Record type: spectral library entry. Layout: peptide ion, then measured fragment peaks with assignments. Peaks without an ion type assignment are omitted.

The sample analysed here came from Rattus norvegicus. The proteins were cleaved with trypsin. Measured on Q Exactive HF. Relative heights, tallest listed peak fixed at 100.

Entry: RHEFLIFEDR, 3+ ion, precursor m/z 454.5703
110.071 [42] = immonium H,
112.087 [7] = immonium R-NH3,
120.081 [100] = immonium F,
158.092 [10] = y1-NH3+,
175.119 [46] = y1+,
212.109 [11] = b3++,
273.119 [9] = y2-NH3+,
290.146 [25] = y2+,
294.168 [15] = b2+,
419.189 [20] = y3+,
423.210 [43] = b3+,
542.284 [42] = a4+,
566.257 [74] = y4+,
570.278 [72] = b4+,
655.368 [46] = a5+,
679.342 [41] = y5+,
683.363 [39] = b5+,
792.426 [10] = y6+
Conf.: 99%